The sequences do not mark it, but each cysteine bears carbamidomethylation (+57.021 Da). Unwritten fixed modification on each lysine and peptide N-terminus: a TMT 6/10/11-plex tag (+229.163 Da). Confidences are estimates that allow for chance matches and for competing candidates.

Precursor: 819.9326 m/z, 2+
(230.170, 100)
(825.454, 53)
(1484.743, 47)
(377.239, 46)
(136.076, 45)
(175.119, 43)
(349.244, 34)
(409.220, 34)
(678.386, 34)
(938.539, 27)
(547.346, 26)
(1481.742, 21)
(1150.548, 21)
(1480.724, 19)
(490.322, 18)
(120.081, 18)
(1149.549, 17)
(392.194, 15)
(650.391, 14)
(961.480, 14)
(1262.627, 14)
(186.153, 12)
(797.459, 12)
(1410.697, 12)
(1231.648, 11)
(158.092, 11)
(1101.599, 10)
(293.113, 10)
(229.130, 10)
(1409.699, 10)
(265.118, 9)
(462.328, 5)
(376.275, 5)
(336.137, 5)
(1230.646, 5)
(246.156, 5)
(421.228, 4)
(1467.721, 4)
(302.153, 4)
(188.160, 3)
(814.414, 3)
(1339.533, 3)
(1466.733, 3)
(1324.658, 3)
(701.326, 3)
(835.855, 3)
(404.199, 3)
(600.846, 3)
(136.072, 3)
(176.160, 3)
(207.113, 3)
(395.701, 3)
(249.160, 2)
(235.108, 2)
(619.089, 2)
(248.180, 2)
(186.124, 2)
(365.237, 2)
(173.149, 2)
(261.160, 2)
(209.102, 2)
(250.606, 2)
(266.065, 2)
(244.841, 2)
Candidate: FLGMFLYEYAR
Certainty: firm
Modifications: only the fixed ones; Calculated monoisotopic mass: 1637.8479 Da; Share of listed intensity explained: 77%; Bond coverage: 10 of 10; Precursor neutral mass: 1637.851 Da; Cleavage: one end was not made by the enzyme; Residues the ladder does not order: none
Peak identities:
(230.170, 100) <tag ion>
(825.454, 53) <b5>
(1484.743, 47) <none>
(377.239, 46) <b1>
(136.076, 45) <imm(Y)>
(175.119, 43) <y1>
(349.244, 34) <a1>
(409.220, 34) <y3>
(678.386, 34) <b4>
(938.539, 27) <b6>
(547.346, 26) <b3>
(1481.742, 21) <none>
(1150.548, 21) <y9 isotope>
(1480.724, 19) <none>
(490.322, 18) <b2>
(120.081, 18) <imm(F)>
(1149.549, 17) <y9>
(392.194, 15) <y3-17>
(650.391, 14) <a4>
(961.480, 14) <y7>
(1262.627, 14) <y10>
(186.153, 12) <none>
(797.459, 12) <a5>
(1410.697, 12) <none>
(1231.648, 11) <none>
(158.092, 11) <y1-17>
(1101.599, 10) <b7>
(293.113, 10) <int YE>
(229.130, 10) <y2-17>
(1409.699, 10) <none>
(265.118, 9) <int YE-28>
(462.328, 5) <a2>
(376.275, 5) <none>
(336.137, 5) <int GMF>
(1230.646, 5) <b8>
(246.156, 5) <y2>
(421.228, 4) <none>
(1467.721, 4) <none>
(302.153, 4) <int LGM>
(188.160, 3) <none>
(814.414, 3) <y6>
(1339.533, 3) <none>
(1466.733, 3) <none>
(1324.658, 3) <none>
(701.326, 3) <y5>
(835.855, 3) <none>
(404.199, 3) <none>
(600.846, 3) <none>
(136.072, 3) <none>
(176.160, 3) <none>
(207.113, 3) <int YA-28>
(395.701, 3) <none>
(249.160, 2) <none>
(235.108, 2) <int YA>
(619.089, 2) <none>
(248.180, 2) <none>
(186.124, 2) <none>
(365.237, 2) <none>
(173.149, 2) <none>
(261.160, 2) <int FL>
(209.102, 2) <none>
(250.606, 2) <none>
(266.065, 2) <none>
(244.841, 2) <none>

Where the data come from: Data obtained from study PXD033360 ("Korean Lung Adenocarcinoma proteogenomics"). This sample is of Homo sapiens origin. The sample: material: lung tissue; clinical group: never-smoker lung adenocarcinoma without EGFR or ALK alteration; extract: tryptic peptides, high-pH reversed-phase fraction, global proteome; fraction: 9. Protease for the digest: trypsin. The instrument in this experiment was Q Exactive; ions were fragmented by HCD.